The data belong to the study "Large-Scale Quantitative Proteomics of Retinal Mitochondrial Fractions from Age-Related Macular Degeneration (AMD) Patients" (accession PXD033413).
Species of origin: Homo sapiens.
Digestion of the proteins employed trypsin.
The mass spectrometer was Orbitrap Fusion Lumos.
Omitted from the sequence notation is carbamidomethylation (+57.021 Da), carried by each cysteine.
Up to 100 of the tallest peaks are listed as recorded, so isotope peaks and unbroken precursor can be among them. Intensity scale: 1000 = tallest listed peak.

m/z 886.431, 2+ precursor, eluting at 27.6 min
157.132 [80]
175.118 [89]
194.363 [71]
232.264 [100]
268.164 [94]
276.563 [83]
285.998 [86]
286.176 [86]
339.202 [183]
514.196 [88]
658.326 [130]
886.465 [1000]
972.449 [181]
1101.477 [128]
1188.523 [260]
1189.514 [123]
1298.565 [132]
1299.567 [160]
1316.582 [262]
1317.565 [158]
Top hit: ALTAVQSEQGEAGGGGSPR (90%)
Chemical formula: C71H118N24O29
Explained intensity: 47%
Backbone bonds with an ion: 6 of 18
Measured neutral mass: 1770.847 Da
Order not fixed by the main ion series: A1-T3, A4-V5, S7-E8, Q9-E11, A12-P18
What each peak is: 157.132 (a2), 175.118 (y1), 268.164 (b3-H2O), 286.176 (b3), 339.202 (b4-H2O), 658.326 (y8), 972.449 (y11), 1188.523 (y13), 1298.565 (y14-H2O), 1299.567 (y14-NH3), 1316.582 (y14)